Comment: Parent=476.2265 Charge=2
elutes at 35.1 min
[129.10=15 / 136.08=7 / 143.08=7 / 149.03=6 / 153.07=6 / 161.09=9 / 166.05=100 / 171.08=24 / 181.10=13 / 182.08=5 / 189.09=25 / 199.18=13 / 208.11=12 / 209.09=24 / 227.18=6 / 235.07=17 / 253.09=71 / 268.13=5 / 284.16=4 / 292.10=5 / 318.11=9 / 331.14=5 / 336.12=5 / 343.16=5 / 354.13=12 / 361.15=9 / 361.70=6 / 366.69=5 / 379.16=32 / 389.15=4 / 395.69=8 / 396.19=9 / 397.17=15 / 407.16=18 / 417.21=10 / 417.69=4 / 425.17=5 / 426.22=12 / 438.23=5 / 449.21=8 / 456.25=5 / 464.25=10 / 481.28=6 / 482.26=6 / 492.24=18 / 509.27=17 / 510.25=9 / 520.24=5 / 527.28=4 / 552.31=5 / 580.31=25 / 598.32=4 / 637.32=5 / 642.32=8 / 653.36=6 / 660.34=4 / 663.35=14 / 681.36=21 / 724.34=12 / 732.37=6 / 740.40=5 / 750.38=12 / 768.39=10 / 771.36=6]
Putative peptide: QPSTIATSM(+15.99)
Posterior probability: 99%
Modified residues: oxidation on M9; Theoretical neutral mass: 950.4379 Da; Mass error: +0.6 ppm; Share of listed intensity explained: 52%; Bonds covered: 4 of 8; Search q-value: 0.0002; Source protein: Eukaryotic translation initiation factor 6 (EIF6, P56537); Organism: Homo sapiens; Order not shown by the fragments: Q1-I5
Ion assignments:
166.05,y1
253.09,y2
354.13,y3
425.17,y4
527.28,b5
598.32,b6
189.09,y2-CH4SO
235.07,y2-H2O
336.12,y3-H2O
407.16,y4-H2O
520.24,y5-H2O
208.11,b2-H2O
209.09,b2-NH3
396.19,b4-H2O
397.17,b4-NH3
509.27,b5-H2O
510.25,b5-NH3
580.31,b6-H2O
681.36,b7-H2O
768.39,b8-H2O

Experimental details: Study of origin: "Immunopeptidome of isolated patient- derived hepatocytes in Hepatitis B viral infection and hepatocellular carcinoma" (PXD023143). Source organism: Homo sapiens. The sample: extract: HLA-I bound peptides (immunoprecipitation). No protease was added before measurement. Note that the data were acquired on Orbitrap Fusion Lumos with HCD fragmentation.